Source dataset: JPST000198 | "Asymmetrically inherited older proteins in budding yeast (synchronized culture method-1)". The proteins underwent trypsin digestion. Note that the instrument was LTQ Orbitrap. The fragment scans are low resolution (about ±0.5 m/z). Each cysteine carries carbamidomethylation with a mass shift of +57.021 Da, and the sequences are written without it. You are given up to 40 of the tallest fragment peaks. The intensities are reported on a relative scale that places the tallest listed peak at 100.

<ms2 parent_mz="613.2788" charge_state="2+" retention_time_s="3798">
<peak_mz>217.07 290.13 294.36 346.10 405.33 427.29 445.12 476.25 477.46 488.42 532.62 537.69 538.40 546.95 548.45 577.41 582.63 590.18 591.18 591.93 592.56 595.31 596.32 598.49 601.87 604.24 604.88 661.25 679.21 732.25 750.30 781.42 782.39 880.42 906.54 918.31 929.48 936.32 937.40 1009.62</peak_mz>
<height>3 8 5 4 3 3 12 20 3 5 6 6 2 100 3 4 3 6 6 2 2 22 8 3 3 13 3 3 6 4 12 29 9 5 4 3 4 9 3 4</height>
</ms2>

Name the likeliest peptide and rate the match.
TDEVYAAWRD (confident)

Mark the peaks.
290.13: y_2
476.25: y_3
781.42: y_6
880.42: y_7
1009.62: y_8
217.07: b_2
346.10: b_3
445.12: b_4
679.21: b_6
750.30: b_7
936.32: b_8
427.29: b_4-H2O
590.18: b_5-H2O
661.25: b_6-H2O
732.25: b_7-H2O
918.31: b_8-H2O
546.95: b_9^2+ or y_4
604.24: prec-H2O^2+
782.39: y_6 isotope
937.40: b_8 isotope